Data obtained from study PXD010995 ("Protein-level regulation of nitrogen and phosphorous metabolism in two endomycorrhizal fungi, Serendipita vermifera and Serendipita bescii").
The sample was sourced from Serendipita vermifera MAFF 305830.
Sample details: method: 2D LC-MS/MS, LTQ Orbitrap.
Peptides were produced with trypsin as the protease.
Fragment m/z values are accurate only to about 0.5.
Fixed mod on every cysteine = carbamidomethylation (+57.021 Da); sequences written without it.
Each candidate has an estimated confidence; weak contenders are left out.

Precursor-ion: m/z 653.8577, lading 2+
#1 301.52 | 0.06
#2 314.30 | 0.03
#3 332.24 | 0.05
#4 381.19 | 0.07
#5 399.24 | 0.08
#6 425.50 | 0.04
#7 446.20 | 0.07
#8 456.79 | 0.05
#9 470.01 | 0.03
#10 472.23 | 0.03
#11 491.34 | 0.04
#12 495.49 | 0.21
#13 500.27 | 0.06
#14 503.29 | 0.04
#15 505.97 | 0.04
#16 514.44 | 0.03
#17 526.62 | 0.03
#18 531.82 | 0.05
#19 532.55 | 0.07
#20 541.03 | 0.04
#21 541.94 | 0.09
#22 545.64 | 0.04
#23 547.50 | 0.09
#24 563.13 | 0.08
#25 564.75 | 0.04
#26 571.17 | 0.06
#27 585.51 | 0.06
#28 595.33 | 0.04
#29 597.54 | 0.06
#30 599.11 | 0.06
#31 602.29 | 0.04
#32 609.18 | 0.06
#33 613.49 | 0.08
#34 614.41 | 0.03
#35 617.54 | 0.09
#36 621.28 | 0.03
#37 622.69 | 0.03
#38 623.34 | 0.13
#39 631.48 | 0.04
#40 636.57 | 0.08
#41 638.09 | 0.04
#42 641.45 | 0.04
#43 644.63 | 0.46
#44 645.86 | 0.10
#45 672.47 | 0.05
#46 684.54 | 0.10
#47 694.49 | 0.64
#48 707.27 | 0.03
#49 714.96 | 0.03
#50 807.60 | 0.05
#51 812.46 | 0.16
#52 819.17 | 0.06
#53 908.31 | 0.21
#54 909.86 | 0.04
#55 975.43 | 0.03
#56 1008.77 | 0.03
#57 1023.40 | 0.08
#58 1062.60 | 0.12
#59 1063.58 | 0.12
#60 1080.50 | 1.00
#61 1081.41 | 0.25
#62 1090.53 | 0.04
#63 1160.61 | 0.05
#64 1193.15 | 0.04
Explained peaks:
mz,ion
332.24,y3 +NAK
495.49,y4 +Y
623.34,y5 +Q
694.49,y6 +A
807.60,y7 +L
908.31,y8 +T
1023.40,y9 +D
1080.50,y10 +G
399.24,b4
500.27,b5 +T
613.49,b6 +L
684.54,b7 +A
812.46,b8 +Q
975.43,b9 +Y
1160.61,b11 +NA
1062.60,y10-H2O
1063.58,y10-NH3
381.19,b4-H2O
595.33,b6-H2O
472.23,a5
644.63,prec-H2O 2+
614.41,b6 iso1
1081.41,y10 iso1
Call: IIGDTLAQYNAK - 0.99
PTMs: none
Elemental formula: C58H95N15O19
Calculated monoisotopic mass: 1305.6929 Da
Mass error: +6.1 ppm
Share of listed intensity explained: 66%